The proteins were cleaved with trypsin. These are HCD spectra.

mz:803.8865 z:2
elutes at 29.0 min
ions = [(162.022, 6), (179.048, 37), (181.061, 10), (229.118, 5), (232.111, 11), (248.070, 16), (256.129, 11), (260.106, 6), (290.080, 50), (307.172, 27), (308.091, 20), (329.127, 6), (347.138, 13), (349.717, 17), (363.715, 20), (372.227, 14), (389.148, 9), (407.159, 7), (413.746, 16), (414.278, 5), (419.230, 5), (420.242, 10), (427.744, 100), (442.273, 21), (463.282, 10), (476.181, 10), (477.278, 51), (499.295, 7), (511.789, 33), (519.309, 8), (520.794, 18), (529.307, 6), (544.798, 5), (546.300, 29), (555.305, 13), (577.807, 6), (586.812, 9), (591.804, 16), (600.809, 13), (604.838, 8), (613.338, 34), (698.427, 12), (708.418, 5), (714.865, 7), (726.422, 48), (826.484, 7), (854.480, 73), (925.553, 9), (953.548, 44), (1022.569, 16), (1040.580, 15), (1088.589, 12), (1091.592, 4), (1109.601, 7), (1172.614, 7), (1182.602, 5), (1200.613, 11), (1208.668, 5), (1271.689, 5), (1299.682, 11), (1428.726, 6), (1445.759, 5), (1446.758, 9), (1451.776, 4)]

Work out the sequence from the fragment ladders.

The 2+ precursor at m/z 803.8865 corresponds to a neutral mass of 1605.758 Da.

y ions read from the C-terminal end; the starting point is water plus a proton (19.018):
y1 179.048: +160.030 = C(+57.02)
y2 308.091: +129.043 = E
y3 407.159: +99.068 = V
From: last y ion; to: whole peptide (MH+); difference: 1199.61 = a gap, not read here

Reading from the N-terminal end, the b series starts at a proton (1.007):
b1 442.273: +441.266 = H with the terminal +304.21
b2 499.295: +57.022 = G
b3 613.338: +114.043 = N
b4 726.422: +113.084 = L/I
b5 854.480: +128.058 = Q
b6 953.548: +99.068 = V
b7 1040.580: +87.032 = S
b8 1200.613: +160.033 = C(+57.02)
b9 1299.682: +99.069 = V
b10 1428.726: +129.044 = E
MH+ minus water minus the last b ion: 160.03 = C(+57.02)

Spectrum assigned to [TMTpro]-HGNIQVSC[Carbamidomethyl]VEC[Carbamidomethyl] (calc. 1605.756 Da). The ladders do not distinguish L from I.

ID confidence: 99%
Interpreted peaks: 179.05: y1, 308.09: y2, 407.16: y3, 442.27: b1, 499.30: b2, 613.34: b3, 726.42: b4, 854.48: b5, 427.74: b5++, 953.55: b6, 477.28: b6++, 1040.58: b7, 520.79: b7++, 1200.61: b8, 600.81: b8++, 1299.68: b9, 1428.73: b10, 714.87: b10++, 290.08: y2-H2O, 389.15: y3-H2O, 708.42: b4-H2O, 419.23: b5-NH3++, 1022.57: b7-H2O, 511.79: b7-H2O++, 1182.60: b8-H2O, 591.80: b8-H2O++, 414.28: a1, 698.43: a4, 826.48: a5, 925.55: a6, 1172.61: a8, 1271.69: a9, 229.12: internal VE, 232.11: internal C[Carbamidomethyl]V-CO, 248.07: internal SC[Carbamidomethyl], 260.11: internal C[Carbamidomethyl]V, 329.13: internal VSC[Carbamidomethyl]-H2O, 347.14: internal VSC[Carbamidomethyl], 476.18: internal SC[Carbamidomethyl]VE